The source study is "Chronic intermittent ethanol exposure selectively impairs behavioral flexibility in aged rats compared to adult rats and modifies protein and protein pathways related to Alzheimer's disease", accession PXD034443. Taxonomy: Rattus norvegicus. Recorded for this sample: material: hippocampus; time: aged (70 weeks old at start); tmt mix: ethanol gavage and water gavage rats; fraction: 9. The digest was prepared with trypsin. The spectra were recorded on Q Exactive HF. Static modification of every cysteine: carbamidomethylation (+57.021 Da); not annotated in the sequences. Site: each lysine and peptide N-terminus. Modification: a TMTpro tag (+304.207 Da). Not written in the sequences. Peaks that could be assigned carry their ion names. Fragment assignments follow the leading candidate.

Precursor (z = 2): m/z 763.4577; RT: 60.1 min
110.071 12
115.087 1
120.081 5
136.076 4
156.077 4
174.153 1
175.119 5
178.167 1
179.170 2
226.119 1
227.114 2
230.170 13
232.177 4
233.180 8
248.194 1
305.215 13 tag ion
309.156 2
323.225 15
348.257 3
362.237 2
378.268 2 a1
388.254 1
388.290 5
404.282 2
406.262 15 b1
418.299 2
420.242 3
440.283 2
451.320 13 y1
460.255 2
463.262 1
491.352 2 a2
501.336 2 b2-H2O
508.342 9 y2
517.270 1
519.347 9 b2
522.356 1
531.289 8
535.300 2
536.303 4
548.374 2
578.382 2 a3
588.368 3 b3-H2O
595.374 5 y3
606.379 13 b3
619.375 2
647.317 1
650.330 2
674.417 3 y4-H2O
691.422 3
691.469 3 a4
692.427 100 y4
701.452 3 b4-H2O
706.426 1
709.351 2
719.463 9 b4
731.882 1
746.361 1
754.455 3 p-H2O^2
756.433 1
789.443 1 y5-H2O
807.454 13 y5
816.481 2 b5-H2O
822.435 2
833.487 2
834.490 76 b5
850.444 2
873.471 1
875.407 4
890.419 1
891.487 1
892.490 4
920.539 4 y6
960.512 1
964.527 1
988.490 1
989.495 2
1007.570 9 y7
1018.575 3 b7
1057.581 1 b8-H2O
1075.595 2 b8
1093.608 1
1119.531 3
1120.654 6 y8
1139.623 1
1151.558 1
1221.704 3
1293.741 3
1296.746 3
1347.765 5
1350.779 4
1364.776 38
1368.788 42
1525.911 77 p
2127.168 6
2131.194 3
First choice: TLSLDPSGK
Confidence: confident
Modifications: only the fixed ones | Monoisotopic mass: 1524.9009 Da | Precursor error: -0.0 ppm | Cleavages seen: 8 of 8 | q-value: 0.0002 | Neutral mass: 1524.901 Da